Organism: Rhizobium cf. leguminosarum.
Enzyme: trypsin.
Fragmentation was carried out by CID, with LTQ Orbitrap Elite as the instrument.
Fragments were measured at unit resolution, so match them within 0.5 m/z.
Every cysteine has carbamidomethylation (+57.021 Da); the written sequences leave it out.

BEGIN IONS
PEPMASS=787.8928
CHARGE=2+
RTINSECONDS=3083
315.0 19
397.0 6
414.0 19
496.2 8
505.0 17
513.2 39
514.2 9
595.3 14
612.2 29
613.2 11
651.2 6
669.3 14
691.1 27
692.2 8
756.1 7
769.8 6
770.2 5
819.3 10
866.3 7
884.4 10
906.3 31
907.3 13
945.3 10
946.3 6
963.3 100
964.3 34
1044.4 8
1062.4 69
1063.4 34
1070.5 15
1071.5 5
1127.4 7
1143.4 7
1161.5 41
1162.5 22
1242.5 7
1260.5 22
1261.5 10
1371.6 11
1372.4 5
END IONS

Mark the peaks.
m/z 505.0: y5
m/z 691.1: y6 +W
m/z 819.3: y7 +Q
m/z 906.3: y8 +S
m/z 963.3: y9 +G
m/z 1062.4: y10 +V
m/z 1161.5: y11 +V
m/z 1260.5: y12 +V
m/z 315.0: b3 +TNV
m/z 414.0: b4 +V
m/z 513.2: b5 +V
m/z 612.2: b6 +V
m/z 669.3: b7 +G
m/z 884.4: b9 +SQ
m/z 1070.5: b10 +W
m/z 1127.4: b11 +G
m/z 1371.6: b13 +DE
m/z 945.3: y9-H2O
m/z 1044.4: y10-H2O
m/z 1143.4: y11-H2O
m/z 397.0: b4-NH3
m/z 496.2: b5-NH3
m/z 595.3: b6-NH3
m/z 651.2: b7-H2O
m/z 866.3: b9-H2O
m/z 514.2: b5 iso1
m/z 613.2: b6 iso1
m/z 692.2: y6 iso1
m/z 907.3: y8 iso1
m/z 964.3: y9 iso1
m/z 1063.4: y10 iso1
m/z 1071.5: b10 iso1
m/z 1162.5: y11 iso1
m/z 1261.5: y12 iso1
m/z 1372.4: b13 iso1

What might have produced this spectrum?
TNVVVVGSQWGDEGK
P(correct): 0.99

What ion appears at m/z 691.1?
Ion y6 is the peak at m/z 691.1: the last 6 residues (WGDEGK), charge 1+.

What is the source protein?
Adenylosuccinate synthetase (purA, B5ZMS8, Rhizobium leguminosarum), residues 2 to 16 (not unique: other genes encoding it, 1).

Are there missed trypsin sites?
No.

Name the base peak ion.
The peak at m/z 963.3 is y9: the last 9 residues (GSQWGDEGK), charge 1+.